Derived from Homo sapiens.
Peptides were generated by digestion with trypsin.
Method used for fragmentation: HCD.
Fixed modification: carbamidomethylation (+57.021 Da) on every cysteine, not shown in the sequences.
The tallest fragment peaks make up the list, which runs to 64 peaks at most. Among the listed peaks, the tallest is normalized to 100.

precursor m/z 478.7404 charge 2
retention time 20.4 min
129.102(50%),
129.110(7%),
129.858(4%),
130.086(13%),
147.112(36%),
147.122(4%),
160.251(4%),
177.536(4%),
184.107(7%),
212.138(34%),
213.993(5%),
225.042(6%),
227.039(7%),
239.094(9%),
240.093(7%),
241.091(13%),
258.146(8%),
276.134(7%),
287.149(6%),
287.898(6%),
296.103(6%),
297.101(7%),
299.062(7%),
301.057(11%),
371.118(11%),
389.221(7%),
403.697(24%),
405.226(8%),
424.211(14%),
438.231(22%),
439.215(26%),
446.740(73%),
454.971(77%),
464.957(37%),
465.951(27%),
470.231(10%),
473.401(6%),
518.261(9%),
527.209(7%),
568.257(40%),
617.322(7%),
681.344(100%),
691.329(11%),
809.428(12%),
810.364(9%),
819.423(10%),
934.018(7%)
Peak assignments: 147.112 is y1, 439.215 is y3, 568.257 is y4, 681.344 is y5, 809.428 is y6, 405.226 is y6^2+, 276.134 is b2, 389.221 is b3, 518.261 is b4, 810.364 is b6, 129.102 is y1-H2O, 130.086 is y1-NH3, 258.146 is y2-H2O, 212.138 is b2-CH4SO, 617.322 is b5-CH4SO, 446.740 is precursor-CH4SO^2+, 470.231 is precursor-NH3^2+
Potential peptides: {"M(ox)KLEYEK": "99%"}
Formula: C42H69N9O14S
Matched intensity: 55%
Cleavages seen: 5 of 6
Protein match: Peroxisome proliferator-activated receptor delta (PPARD, Q03181)
Position in protein: 104-110
Neutral mass: 955.466 Da
Order not fixed by the main ion series: Y5-E6